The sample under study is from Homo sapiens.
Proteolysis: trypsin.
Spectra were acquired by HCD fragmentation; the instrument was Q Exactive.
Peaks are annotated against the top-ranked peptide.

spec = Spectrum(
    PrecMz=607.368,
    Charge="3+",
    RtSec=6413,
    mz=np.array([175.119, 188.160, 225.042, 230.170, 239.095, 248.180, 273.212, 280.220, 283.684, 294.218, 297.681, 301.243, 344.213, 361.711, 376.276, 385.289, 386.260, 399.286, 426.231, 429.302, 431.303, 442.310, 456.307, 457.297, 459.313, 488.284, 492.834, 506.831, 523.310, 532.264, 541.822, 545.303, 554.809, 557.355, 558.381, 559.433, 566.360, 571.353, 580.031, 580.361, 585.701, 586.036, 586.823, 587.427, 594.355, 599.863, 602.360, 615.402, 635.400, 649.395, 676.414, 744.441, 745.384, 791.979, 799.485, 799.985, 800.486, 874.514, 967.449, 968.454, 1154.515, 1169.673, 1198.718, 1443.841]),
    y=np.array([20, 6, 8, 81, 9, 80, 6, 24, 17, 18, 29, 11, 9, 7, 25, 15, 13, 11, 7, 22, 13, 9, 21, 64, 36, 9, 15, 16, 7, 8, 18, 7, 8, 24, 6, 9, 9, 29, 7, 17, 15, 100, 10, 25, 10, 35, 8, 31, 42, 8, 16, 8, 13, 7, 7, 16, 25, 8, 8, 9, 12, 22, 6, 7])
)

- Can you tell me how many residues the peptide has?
  10 amino acid residues.

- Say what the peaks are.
  m/z 376.276: y1 +K[TMT6plex]
m/z 523.310: y2 +M[Oxidation]
m/z 587.427: b1 +[TMT6plex]-K[TMT6plex]
m/z 294.218: b1++
m/z 399.286: b3++ +PL
m/z 456.307: b4++ +N
m/z 506.831: b5++ +T
m/z 571.353: b6++ +E
m/z 1198.718: b7 +G
m/z 599.863: b7++
m/z 649.395: b8++ +V
m/z 459.313: y2-CH4SO
m/z 558.381: y3-CH4SO
m/z 615.402: y4-CH4SO
m/z 744.441: y5-CH4SO
m/z 1169.673: y9-CH4SO
m/z 559.433: a1
m/z 586.036: prec-CH4SO+++
m/z 230.170: tag ion

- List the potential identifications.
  {"[TMT6plex]-K[TMT6plex]PLNTEGVM[Oxidation]K[TMT6plex]": 0.99}

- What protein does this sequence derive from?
  Coagulation factor XIII A chain (F13A1, P00488), residues 505 to 514.